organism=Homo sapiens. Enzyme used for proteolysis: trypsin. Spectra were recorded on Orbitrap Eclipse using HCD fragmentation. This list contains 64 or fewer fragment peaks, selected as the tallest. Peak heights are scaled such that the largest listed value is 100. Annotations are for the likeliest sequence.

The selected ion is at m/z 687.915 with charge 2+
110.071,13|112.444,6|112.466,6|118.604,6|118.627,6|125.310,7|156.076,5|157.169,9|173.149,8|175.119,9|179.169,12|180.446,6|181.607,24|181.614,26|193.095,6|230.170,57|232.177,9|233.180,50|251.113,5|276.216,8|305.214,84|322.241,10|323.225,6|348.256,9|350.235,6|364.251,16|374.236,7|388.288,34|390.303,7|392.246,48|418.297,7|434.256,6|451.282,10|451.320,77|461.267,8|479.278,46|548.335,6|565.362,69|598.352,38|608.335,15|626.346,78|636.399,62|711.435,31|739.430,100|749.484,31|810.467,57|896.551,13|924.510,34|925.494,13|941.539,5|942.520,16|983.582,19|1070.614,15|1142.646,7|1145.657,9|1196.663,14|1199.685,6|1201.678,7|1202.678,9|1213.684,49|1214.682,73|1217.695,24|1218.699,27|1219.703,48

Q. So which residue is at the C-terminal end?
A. It is lysine (K).

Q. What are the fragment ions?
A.
  739.430 b4
  305.214 cleaved tag
  626.346 b3
  451.320 y1
  565.362 y2
  636.399 y3
  810.467 b5
  392.246 b1
  479.278 b2
  598.352 a3
  924.510 b6
  749.484 y4
  711.435 a4
  983.582 y6
  364.251 a1
  608.335 b3-H2O
  896.551 y5
  451.282 a2
  461.267 b2-H2O
  548.335 y2-NH3

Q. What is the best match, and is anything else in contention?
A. [+304.2071]-SSFLANK[+304.2071]
Conf.: very high

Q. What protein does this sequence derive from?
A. Kinesin-like protein KIF14 (KIF14, Q15058), residues 319 to 325.

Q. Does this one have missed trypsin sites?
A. It has none.

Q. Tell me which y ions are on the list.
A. y1, y2, y3, y4, y5 and y6.

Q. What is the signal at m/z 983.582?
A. The ion at m/z 983.582 is y6, corresponding to the last 6 residues (SFLANK), charge 1+.